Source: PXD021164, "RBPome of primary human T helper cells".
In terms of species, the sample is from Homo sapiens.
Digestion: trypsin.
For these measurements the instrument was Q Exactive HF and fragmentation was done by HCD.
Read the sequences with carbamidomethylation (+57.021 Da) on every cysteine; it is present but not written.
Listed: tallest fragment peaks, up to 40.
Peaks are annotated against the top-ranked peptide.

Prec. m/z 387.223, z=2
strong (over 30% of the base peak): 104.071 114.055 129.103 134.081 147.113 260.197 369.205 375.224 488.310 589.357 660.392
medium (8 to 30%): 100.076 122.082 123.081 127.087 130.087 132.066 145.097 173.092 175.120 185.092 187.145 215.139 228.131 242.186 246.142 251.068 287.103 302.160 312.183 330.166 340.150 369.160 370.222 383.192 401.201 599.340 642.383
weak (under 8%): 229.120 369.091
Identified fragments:
b1	114.055
y1-H2O	129.103
y1-NH3	130.087
int. AT-CO	145.097
y1	147.113
int. AT	173.092
b2	185.092
int. TL-CO	187.145
int. TL	215.139
int. LD	229.120
y2-H2O	242.186
y2	260.197
int. TLD	330.166
y3	375.224
int. ATLD	401.201
y4	488.310
y5	589.357
y6-H2O	642.383
y6	660.392
Shortlist: {"[Acetyl]-AATLDLK": "secure"}
Modified residues: acetylation on the N-terminus; Chemical formula: C34H60N8O12; Theoretical neutral mass: 772.4331 Da; Backbone bonds with an ion: 6 of 6